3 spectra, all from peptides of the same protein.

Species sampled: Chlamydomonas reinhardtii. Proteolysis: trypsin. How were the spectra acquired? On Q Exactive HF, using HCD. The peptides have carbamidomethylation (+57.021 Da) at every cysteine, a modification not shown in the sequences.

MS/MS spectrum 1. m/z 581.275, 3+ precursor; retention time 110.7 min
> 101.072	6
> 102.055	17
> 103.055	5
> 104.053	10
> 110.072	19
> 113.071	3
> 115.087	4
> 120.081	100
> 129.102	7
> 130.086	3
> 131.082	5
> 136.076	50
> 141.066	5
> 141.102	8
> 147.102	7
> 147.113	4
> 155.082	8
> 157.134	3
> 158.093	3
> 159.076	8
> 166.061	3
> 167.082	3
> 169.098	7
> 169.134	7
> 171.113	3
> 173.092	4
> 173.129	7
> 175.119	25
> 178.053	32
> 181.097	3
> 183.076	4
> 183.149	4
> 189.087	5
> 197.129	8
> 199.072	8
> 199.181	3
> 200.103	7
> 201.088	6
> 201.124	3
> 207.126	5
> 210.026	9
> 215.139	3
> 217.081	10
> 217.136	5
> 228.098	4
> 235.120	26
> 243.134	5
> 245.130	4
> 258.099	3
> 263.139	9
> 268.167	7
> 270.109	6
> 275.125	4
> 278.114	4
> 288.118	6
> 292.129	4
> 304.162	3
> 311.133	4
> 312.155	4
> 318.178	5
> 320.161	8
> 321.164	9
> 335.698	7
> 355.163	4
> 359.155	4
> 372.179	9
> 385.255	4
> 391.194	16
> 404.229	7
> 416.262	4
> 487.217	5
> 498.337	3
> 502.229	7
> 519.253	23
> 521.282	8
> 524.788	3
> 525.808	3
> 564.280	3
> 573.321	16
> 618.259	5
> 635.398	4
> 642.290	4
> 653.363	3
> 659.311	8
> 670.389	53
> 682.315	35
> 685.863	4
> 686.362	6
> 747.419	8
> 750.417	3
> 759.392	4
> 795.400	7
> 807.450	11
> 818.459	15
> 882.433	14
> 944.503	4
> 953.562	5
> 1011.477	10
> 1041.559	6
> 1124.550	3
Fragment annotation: 175.119 is y1, 304.162 is y2, 391.194 is y3, 519.253 is y4, 682.315 is y5, 795.400 is y6, 882.433 is y7, 1011.477 is y8, 1124.550 is y9, 159.076 is b2, 288.118 is b3, 359.155 is b4, 487.217 is b5, 618.259 is b6, 158.093 is y1-NH3, 502.229 is y4-NH3, 141.066 is b2-H2O, 270.109 is b3-H2O, 131.082 is a2, 101.072 is imm Q, 102.055 is imm E, 104.053 is imm M, 136.076 is imm Y
Putative peptide: ASEAQMLESLYQSER
Chance of being right: 0.99
Runners-up: n/a

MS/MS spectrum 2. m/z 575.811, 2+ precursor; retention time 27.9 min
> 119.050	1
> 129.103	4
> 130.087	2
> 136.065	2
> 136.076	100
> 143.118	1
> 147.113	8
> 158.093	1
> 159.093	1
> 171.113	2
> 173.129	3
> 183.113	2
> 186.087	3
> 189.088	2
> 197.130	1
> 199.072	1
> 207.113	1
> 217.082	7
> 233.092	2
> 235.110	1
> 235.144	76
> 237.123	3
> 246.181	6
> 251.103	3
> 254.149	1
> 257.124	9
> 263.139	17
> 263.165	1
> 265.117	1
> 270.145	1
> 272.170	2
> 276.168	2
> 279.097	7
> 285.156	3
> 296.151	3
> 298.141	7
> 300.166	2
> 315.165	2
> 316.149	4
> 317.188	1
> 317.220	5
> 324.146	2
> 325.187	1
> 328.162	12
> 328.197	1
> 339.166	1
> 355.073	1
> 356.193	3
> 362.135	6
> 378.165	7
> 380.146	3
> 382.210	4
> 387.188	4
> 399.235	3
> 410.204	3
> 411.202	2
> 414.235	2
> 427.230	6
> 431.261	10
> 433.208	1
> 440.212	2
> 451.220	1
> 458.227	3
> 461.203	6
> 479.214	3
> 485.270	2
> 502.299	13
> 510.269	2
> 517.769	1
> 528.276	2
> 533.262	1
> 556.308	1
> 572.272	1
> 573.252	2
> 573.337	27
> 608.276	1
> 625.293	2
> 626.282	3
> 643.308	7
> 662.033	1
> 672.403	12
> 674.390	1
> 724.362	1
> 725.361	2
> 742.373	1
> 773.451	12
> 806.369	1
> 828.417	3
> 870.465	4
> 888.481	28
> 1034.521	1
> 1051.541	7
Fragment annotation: 147.113 is y1, 246.181 is y2, 317.220 is y3, 431.261 is y4, 502.299 is y5, 573.337 is y6, 672.403 is y7, 773.451 is y8, 888.481 is y9, 1051.541 is y10, 263.139 is b2, 378.165 is b3, 479.214 is b4, 129.103 is y1-H2O, 130.087 is y1-NH3, 414.235 is y4-NH3, 485.270 is y5-NH3, 556.308 is y6-NH3, 870.465 is y9-H2O, 1034.521 is y10-NH3, 461.203 is b4-H2O, 235.144 is a2, 451.220 is a4, 143.118 is internal VA-CO, 158.093 is internal AN-CO, 171.113 is internal VA, 186.087 is internal AN, 189.088 is internal DT-CO, 199.072 is internal DT-H2O, 217.082 is internal DT, 251.103 is internal YD-CO, 257.124 is internal AAN, 279.097 is internal YD, 285.156 is internal NAV, 298.141 is internal DTV-H2O, 316.149 is internal DTV, 328.162 is internal AANA, 356.193 is internal VAAN, 362.135 is internal YDT-H2O, 380.146 is internal YDT, 387.188 is internal DTVA, 136.076 is imm Y
Putative peptide: VYDTVAANAVK
Chance of being right: 0.99
Runners-up: n/a

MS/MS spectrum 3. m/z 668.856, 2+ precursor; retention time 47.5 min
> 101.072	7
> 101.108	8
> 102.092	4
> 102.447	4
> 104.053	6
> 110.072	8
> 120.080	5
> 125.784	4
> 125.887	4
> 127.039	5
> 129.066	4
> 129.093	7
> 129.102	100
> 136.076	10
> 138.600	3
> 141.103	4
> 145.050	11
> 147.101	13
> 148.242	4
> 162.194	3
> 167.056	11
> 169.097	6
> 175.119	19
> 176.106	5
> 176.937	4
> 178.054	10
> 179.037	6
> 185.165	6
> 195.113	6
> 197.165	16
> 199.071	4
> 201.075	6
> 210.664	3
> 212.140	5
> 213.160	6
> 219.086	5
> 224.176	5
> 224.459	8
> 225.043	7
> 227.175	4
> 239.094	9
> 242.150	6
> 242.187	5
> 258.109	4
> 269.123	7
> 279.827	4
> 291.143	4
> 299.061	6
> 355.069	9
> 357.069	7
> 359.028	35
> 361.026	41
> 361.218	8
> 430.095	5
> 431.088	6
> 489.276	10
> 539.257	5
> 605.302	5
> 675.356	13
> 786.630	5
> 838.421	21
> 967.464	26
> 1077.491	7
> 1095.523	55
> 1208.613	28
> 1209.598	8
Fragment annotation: 175.119 is y1, 361.218 is y3, 489.276 is y4, 675.356 is y5, 838.421 is y6, 967.464 is y7, 1095.523 is y8, 1208.613 is y9, 242.187 is b2, 539.257 is y8-H2O²⁺, 224.176 is b2-H2O, 101.108 is a1, 101.072 is imm Q, 136.076 is imm Y
Putative peptide: KIQEYWQSVR
Chance of being right: 0.99
Runners-up: n/a

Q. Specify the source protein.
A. Meiosis-specific nuclear structural protein 1 (CHLRE_17g737100v5, A0A2K3CRG7).

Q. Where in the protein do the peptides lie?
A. VYDTVAANAVK (51-61), ASEAQMLESLYQSER (75-89), KIQEYWQSVR (280-289).

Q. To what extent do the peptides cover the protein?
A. Coverage 7% (36/505 residues).